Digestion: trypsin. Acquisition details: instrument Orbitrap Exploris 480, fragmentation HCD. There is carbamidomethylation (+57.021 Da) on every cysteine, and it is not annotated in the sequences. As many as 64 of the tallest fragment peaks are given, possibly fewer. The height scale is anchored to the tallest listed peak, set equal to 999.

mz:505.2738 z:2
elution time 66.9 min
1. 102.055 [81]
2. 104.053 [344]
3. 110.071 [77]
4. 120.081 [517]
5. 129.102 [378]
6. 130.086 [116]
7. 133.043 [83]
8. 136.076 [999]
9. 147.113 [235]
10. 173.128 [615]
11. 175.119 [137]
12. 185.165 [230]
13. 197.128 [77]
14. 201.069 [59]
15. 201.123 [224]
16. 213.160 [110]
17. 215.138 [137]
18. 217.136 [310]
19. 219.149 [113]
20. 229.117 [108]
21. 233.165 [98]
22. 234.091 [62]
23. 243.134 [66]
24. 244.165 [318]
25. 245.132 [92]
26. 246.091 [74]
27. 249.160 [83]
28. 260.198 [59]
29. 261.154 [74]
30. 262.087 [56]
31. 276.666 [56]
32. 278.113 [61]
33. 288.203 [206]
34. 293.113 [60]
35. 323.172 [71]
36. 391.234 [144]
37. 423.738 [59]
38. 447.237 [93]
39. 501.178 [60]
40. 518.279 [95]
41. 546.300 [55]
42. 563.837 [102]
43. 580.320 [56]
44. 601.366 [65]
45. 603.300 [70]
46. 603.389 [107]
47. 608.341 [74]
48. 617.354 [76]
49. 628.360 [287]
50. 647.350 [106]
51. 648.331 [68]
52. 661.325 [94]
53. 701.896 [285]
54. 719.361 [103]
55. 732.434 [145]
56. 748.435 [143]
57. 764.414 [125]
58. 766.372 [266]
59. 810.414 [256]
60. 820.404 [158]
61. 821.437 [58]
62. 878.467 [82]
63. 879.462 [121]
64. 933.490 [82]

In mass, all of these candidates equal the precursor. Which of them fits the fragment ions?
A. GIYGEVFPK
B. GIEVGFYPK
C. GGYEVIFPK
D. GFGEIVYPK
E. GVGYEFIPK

Option: C; peptide: GGYEVIFPK. Per candidate, the matched b and y ions number 4 for A, 3 for B, 7 for C, 4 for D and 3 for E.

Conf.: 90%
Interpreted peaks: 102.055: imm. E; 120.081: imm. F; 129.102: y1-H2O; 130.086: y1-NH3; 136.076: imm. Y; 147.113: y1; 244.165: y2; 278.113: b3; 391.234: y3; 603.389: y5; 732.434: y6; 766.372: b7; 878.467: y7-NH3